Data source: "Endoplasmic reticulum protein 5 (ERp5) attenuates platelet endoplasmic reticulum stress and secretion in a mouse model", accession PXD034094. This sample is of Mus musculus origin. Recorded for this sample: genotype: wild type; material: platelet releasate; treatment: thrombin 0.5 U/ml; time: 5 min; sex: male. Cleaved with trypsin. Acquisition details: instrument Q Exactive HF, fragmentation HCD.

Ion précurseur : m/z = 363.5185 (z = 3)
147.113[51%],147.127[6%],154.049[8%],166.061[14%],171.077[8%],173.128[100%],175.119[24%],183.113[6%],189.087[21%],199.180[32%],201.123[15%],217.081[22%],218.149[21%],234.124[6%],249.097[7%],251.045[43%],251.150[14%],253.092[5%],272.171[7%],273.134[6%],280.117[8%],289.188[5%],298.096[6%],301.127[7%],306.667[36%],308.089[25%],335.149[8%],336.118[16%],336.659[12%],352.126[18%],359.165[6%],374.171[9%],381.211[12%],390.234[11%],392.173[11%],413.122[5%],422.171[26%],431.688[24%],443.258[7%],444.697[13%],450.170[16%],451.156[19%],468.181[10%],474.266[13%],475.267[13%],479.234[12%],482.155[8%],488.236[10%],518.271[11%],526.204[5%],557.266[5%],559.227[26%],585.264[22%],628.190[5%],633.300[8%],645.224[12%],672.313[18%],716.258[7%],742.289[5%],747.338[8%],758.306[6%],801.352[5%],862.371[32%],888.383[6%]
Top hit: LIDNDHYAK [0.99]
Chemical formula: C48H73N13O16
Calculated mass: 1087.5298 Da
Precursor mass error: +3.5 ppm
Share of listed intensity explained: 25%
Backbone bonds with an ion: 8 of 8
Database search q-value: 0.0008
Protein: Spectrin alpha chain, erythrocytic 1 (Spta1, P08032)
Observed mass: 1087.534 Da
Order taken from the database: none
Fragment assignments:
mz,ion
147.113,y1 +K
218.149,y2 +A
381.211,y3 +Y
518.271,y4 +H
633.300,y5 +D
747.338,y6 +N
374.171,y6(2+)
862.371,y7 +D
431.688,y7(2+)
488.236,y8(2+) +I
201.123,y2-17
479.234,y8-18(2+)
199.180,a2